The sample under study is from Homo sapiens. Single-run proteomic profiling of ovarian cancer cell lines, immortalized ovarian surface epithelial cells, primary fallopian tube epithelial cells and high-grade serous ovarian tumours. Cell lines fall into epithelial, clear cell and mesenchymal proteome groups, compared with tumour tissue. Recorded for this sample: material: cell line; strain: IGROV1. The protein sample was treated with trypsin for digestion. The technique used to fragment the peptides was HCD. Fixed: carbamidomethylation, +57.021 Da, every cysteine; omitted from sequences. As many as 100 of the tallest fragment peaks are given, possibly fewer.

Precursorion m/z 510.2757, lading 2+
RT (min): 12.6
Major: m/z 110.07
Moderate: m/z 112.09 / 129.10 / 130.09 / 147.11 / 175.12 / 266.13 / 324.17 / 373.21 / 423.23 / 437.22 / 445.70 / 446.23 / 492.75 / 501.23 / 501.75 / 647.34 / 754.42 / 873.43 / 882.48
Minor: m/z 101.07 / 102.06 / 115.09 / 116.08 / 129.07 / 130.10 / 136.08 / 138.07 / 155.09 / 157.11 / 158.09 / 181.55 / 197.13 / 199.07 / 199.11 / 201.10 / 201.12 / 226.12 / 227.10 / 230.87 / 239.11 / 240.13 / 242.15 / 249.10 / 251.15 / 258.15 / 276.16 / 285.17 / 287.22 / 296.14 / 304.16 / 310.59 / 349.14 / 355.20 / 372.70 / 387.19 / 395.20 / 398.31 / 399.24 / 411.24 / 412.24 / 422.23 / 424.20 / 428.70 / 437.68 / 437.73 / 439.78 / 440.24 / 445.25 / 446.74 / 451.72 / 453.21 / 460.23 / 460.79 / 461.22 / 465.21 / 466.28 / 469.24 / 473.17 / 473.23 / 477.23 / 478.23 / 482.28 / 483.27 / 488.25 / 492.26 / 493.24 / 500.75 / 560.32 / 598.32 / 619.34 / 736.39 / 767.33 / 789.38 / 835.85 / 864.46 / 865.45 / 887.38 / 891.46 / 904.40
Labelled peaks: y1 147.11, y2 276.16, y3 373.21, y5 598.32, y6 754.42, y7 882.48, b2 266.13, b3 422.23, b5 647.34, b5²⁺ 324.17, b6²⁺ 372.70, b7 873.43, b7²⁺ 437.22, y1-H2O 129.10, y1-NH3 130.09, y2-H2O 258.15, y3-H2O 355.20, y7-H2O 864.46, y7-NH3 865.45, b2-NH3 249.10, b7-NH3²⁺ 428.70, a5 619.34, internal PE-CO 199.11, internal PQ 226.12, internal PE 227.10, internal QR 285.17, immonium Q 101.07, immonium E 102.06, immonium H 110.07, immonium R-NH3 112.09
Ranked matches: {"HQRPQPEK": "firm"}
PTMs: none
Precursor mass error: +5.9 ppm
From protein: Pre-mRNA-splicing factor SLU7 (SLU7, O95391)
Position in protein: 84-91
Species: Homo sapiens
Order not shown by the fragments: P4-Q5